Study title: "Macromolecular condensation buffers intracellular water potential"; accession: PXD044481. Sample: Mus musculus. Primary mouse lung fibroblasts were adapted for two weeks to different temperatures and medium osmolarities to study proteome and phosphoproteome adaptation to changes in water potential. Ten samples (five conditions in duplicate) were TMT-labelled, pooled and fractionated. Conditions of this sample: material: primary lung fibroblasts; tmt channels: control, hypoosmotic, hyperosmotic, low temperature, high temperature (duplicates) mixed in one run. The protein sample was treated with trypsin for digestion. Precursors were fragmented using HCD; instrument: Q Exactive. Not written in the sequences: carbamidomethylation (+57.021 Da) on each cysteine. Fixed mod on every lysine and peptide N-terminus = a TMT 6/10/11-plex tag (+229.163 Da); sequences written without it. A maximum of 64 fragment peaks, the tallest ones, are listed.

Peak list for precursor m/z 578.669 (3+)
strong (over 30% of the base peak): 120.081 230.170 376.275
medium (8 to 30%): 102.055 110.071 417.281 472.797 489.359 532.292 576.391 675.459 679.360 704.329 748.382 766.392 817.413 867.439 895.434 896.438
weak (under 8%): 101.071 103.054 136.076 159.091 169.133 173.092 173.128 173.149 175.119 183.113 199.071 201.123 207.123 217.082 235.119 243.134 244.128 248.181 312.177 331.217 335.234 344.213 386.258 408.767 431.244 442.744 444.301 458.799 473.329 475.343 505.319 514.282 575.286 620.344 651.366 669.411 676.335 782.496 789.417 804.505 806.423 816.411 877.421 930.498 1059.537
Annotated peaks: 376.275: y1+ +K, 489.359: y2+ +L, 576.391: y3+ +S, 675.459: y4+ +V, 804.505: y5+ +E, 331.217: b1+ +T, 575.286: b3+ +ED, 704.329: b4+ +E, 817.413: b5+ +L, 930.498: b6+ +L, 1059.537: b7+ +E, 676.335: a4+, 789.417: a5+, 102.055: imm. E, 230.170: whole tag
Candidate sequences:
1) TEDELLEVSLK [99%]
Formula: C71[13C]8H134N14[15N]2O26
Theoretical neutral mass: 1732.9864 Da
Intensity explained: 38%
From protein: Liver carboxylesterase 1 (Ces1, Q8VCC2)
Species: Mus musculus
Neutral mass: 1732.985 Da
Order taken from the database: E2-D3